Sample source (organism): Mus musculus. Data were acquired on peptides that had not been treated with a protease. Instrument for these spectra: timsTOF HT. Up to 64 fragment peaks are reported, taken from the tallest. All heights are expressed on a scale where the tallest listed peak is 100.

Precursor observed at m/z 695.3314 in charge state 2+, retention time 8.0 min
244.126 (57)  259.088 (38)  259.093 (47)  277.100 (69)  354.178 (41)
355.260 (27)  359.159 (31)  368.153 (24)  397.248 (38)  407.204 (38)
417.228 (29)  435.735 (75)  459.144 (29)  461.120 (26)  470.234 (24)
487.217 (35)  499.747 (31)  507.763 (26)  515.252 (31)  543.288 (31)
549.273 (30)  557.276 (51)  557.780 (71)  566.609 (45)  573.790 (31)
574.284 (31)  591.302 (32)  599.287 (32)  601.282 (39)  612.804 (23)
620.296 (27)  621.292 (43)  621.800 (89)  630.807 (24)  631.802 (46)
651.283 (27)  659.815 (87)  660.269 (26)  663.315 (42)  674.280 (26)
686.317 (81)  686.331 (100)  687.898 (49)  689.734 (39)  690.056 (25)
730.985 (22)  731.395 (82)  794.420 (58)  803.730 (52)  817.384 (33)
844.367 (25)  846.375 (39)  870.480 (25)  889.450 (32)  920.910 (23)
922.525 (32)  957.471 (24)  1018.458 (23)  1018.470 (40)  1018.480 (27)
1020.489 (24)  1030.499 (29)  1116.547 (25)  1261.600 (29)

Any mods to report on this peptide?
The answer is no.

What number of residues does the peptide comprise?
Residues: 14.

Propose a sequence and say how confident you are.
1. AGDKDGDGKIGVEE (99%)

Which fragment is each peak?
277.10 (y2), 731.40 (y7), 1018.47 (y10), 573.79 (y11²⁺), 1261.60 (y12), 659.82 (y13²⁺), 487.22 (b5), 844.37 (b9), 957.47 (b10), 557.28 (b12²⁺), 621.80 (b13²⁺), 259.09 (y2-H2O), 354.18 (b4-H2O), 470.23 (b10-H2O²⁺), 612.80 (b13-H2O²⁺), 686.32 (precursor-H2O²⁺), 359.16 (internal DKD)

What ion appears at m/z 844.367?
m/z 844.367 is identified as b9, representing the first 9 residues (AGDKDGDGK), charge 1+.

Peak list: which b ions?
b5, b9, b10, b12 and b13.